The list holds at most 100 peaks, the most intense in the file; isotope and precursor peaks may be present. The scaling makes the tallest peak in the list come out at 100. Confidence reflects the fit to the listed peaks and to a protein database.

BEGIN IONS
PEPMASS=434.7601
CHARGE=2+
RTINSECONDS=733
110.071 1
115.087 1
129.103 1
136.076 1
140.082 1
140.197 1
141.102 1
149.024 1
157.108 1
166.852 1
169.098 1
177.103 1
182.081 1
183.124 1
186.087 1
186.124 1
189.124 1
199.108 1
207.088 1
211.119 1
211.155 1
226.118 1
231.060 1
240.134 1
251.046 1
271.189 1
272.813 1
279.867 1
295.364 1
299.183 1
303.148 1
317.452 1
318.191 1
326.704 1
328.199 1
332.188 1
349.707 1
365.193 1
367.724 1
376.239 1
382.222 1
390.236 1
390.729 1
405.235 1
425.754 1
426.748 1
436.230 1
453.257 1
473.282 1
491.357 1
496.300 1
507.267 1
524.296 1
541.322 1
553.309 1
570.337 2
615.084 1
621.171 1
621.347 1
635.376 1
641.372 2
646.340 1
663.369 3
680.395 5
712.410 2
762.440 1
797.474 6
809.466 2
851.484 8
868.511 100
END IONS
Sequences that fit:
#1 RAAPGARVA (prob. 90%)
Modified residues: none
Formula: C36H65N15O10
Share of listed intensity explained: 79%
Cleavages seen: 8 of 8
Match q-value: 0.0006
Protein's organism: Homo sapiens
Measured neutral mass: 867.506 Da
Order taken from the database: none
Labelled peaks:
ion	m/z
precursor	868.511
b7	680.395
b7-NH3	663.369
y8	712.410
y6	570.337
y7	641.372
b6	524.296
b3	299.183
b5	453.257
b2-NH3	211.119
b7-NH3++	332.188
y2	189.124
a6	496.300
precursor-H2O++	425.754
y5	473.282
b8-NH3	762.440
b8++	390.236
y6-NH3	553.309
y3-NH3	328.199
a3	271.189
b6-NH3	507.267

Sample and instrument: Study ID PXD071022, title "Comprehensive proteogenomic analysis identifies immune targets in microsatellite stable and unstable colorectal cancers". Sample origin: Homo sapiens. Conditions of this sample: material: primary tumor tissue (colon); clinical group: colorectal adenocarcinoma; extract: HLA class I peptides (W6/32 immunoprecipitation). Digestion protocol: none (no protease). Measured on Orbitrap Ascend.